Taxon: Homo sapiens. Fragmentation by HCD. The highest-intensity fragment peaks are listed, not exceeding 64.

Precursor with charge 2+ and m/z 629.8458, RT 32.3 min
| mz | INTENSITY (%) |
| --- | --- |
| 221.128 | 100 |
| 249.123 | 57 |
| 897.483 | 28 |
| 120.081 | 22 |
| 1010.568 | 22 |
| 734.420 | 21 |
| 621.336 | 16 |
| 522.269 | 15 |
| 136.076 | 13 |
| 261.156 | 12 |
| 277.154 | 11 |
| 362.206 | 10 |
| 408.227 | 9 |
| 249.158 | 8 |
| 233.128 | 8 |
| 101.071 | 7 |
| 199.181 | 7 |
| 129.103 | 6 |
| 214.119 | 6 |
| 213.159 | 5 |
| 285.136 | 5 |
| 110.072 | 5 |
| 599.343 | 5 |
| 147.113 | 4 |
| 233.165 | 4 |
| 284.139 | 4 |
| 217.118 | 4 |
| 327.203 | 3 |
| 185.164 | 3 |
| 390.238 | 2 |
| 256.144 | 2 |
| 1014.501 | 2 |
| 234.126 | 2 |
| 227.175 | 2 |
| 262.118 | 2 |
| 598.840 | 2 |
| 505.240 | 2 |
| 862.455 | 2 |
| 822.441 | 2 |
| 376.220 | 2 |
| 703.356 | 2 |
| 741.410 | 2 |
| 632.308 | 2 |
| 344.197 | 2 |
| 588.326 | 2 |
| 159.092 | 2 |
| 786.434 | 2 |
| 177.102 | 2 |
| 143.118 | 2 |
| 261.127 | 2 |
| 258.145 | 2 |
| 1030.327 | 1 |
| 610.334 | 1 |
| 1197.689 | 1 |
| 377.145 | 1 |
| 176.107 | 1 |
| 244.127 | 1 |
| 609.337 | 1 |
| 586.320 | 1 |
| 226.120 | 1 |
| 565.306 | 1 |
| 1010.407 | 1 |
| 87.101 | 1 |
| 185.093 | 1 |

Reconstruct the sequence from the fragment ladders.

Taking the precursor at m/z 629.8458 with its charge of 2+, we get a neutral mass of 1257.677 Da.

Beginning at water plus a proton (19.018), read the y ions from the C-terminus:
y1 147.113: +128.095 = K
y2 261.156: +114.043 = N
y3 408.227: +147.071 = F
y4 522.269: +114.042 = N
y5 621.336: +99.067 = V
y6 734.420: +113.084 = L/I
y7 897.483: +163.063 = Y
y8 1010.568: +113.085 = L/I
Delta mass, final y ion to intact peptide (MH+): 248.12 = a gap that may be F + T (this step gives no order)

b series, read from the N-terminus, beginning at a proton (1.007):
b2 249.123: +248.116 = a gap that may be F + T (this step gives no order)
b3 362.206: +113.083 = L/I

Sequence with mass gaps: <248.116>LYLVNFNK. Leu and Ile weigh the same, so both are written L.

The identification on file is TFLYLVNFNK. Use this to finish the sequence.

- TF: calculated 248.116, observed 248.116
Total: 1257.676 Da calculated, 1257.677 Da from the precursor.

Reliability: confident
Assigned peaks: 221.128 (a2) | 249.123 (b2) | 897.483 (y7) | 120.081 (imm F) | 1010.568 (y8) | 734.420 (y6) | 621.336 (y5) | 522.269 (y4) | 136.076 (imm Y) | 261.156 (y2) | 277.154 (internal LY) | 362.206 (b3) | 408.227 (y3) | 249.158 (internal LY-CO) | 129.103 (y1-H2O) | 214.119 (internal VN) | 213.159 (internal LV) | 147.113 (y1) | 327.203 (internal LVN) | 185.164 (internal LV-CO) | 390.238 (internal LYL) | 234.126 (internal NF-CO) | 262.118 (internal NF) | 505.240 (y4-NH3) | 376.220 (internal YLV) | 344.197 (b3-H2O) | 244.127 (y2-NH3)